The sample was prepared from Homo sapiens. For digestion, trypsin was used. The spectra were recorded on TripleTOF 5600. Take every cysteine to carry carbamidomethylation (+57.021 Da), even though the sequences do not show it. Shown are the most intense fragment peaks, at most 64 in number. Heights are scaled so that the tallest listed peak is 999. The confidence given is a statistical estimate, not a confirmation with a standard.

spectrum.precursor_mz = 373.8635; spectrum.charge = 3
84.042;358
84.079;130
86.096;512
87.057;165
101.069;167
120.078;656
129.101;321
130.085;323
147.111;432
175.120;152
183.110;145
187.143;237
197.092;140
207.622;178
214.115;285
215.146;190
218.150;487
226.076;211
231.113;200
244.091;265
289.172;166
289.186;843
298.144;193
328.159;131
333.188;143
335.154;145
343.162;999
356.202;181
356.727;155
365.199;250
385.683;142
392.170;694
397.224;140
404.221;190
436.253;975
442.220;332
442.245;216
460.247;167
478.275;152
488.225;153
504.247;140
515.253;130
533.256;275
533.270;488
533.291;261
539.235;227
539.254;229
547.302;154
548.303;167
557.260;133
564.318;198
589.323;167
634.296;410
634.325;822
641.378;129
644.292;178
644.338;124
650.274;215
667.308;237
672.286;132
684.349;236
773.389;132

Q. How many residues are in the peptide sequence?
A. 10 residues.

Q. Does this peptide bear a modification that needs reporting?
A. Negative.

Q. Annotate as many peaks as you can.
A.
147.111 y1 +K
218.150 y2 +A
289.186 y3 +A
436.253 y4 +F
564.318 y5 +Q
214.115 b2 +VN
343.162 b3 +E
129.101 y1-H2O
130.085 y1-NH3
197.092 b2-NH3
539.254 b5-NH3
667.308 b6-NH3
84.079 imm. K-NH3
87.057 imm. N
120.078 imm. F

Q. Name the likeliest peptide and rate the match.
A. VNEVNQFAAK [99%]

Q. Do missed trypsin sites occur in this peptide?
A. Count: 0.

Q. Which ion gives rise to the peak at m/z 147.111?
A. You are looking at y1 at m/z 147.111, which corresponds to the last residue (K), charge 1+.

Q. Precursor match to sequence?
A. That is an error of -3.0 ppm, since the calculated m/z is 373.8646.